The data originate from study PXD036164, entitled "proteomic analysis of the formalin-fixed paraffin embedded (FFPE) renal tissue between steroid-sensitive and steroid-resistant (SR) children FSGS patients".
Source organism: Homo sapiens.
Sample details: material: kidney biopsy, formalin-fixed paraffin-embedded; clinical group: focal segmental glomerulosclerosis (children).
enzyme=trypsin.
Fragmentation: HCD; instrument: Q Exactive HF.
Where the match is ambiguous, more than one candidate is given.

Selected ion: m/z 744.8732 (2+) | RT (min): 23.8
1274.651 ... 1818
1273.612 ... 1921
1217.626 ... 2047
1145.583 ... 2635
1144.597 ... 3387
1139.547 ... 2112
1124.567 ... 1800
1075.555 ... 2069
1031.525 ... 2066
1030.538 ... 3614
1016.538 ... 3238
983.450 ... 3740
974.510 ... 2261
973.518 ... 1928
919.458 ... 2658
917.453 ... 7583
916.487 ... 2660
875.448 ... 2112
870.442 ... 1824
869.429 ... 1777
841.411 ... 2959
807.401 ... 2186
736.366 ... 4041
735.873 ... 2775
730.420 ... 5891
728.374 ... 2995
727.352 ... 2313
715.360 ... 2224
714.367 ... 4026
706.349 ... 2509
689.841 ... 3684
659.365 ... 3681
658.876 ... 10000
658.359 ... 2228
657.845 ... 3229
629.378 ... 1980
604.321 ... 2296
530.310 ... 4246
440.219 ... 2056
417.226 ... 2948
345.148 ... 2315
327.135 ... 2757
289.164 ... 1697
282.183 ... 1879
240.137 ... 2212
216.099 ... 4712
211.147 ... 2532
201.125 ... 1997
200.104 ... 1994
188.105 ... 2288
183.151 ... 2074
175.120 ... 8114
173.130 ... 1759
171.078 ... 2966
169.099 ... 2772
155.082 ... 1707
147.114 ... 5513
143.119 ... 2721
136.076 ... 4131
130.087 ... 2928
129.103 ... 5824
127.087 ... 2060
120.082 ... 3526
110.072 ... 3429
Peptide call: NTENGGWTVIQNR
Confidence: 99%
Mods: none
Elemental formula: C62H97N21O22
Theoretical neutral mass: 1487.7117 Da
Precursor mass error: +13.5 ppm
Share of listed intensity explained: 25%
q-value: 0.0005
Protein match: Fibrinogen beta chain (FGB, P02675)
Taxon: Homo sapiens
Precursor neutral mass: 1487.732 Da
Residues the ladder does not order: N1-T2
Interpreted peaks:
m/z 175.120: y1+
m/z 188.105: a2+
m/z 216.099: b2+
m/z 289.164: y2+
m/z 327.135: b3-H2O+
m/z 417.226: y3+
m/z 530.310: y4+
m/z 629.378: y5+
m/z 730.420: y6+
m/z 916.487: y7+
m/z 973.518: y8+
m/z 1030.538: y9+
m/z 1144.597: y10+
m/z 1273.612: y11+